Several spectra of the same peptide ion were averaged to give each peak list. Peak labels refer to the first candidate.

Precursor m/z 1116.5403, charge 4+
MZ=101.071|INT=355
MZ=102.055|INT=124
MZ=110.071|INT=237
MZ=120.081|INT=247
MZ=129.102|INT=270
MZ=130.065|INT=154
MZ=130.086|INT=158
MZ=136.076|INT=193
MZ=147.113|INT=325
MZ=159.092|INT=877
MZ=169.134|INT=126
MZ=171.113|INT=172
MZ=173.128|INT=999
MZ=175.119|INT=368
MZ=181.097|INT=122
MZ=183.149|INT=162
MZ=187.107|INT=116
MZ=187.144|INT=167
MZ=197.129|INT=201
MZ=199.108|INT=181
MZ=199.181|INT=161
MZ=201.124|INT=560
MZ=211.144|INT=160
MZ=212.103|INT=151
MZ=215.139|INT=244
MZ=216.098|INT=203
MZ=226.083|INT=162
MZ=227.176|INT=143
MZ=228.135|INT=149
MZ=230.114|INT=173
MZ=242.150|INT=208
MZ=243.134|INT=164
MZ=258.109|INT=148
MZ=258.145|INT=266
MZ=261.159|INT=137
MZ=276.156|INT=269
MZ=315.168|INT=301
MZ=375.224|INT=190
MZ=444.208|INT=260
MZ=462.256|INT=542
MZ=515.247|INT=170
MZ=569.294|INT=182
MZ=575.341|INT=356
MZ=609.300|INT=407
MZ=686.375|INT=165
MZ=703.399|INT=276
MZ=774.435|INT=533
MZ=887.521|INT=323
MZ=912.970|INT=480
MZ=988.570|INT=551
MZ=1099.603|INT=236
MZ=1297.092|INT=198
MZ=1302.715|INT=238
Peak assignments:
- imm. Q, 101.071
- imm. E, 102.055
- imm. H, 110.071
- imm. F, 120.081
- y1-H2O, 129.102
- y1-NH3, 130.086
- y1, 147.113
- imm. W, 159.092
- int GI, 171.113
- a2, 173.128
- int PT-H2O, 181.097
- int SV, 187.107
- int TL-CO, 187.144
- int TL-H2O, 197.129
- int PT, 199.108
- b2, 201.124
- int NP, 212.103
- int TL, 215.139
- int LN, 228.135
- int QT, 230.114
- int QL, 242.150
- int LE, 243.134
- int EQ, 258.109
- y2-H2O, 258.145
- int LF, 261.159
- y2, 276.156
- b3, 315.168
- y3, 375.224
- b4, 444.208
- y4, 462.256
- b5, 515.247
- int PTLEQ, 569.294
- y5, 575.341
- y6-NH3, 686.375
- y6, 703.399
- y7, 774.435
- y8, 887.521
- y9, 988.570
- y10-NH3, 1099.603
- b24 2+, 1297.092
- y11, 1302.715
Rank 1: SLNEAQAGDVVLFHGC[Carbamidomethyl]C[Carbamidomethyl]HNPTGIDPTLEQWQTLAQLSVEK
Probability: 90%
Molecular formula: C193H300N54O64S2 | Calculated monoisotopic mass: 4462.1322 Da | Share of listed intensity explained: 81% | Cleavages seen: 15 of 39 | Source protein: Aspartate aminotransferase (aspC, P00509) | Location: 165-204 | Protein's organism: Escherichia coli

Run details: The sample was obtained from Escherichia coli. Fragmentation: HCD.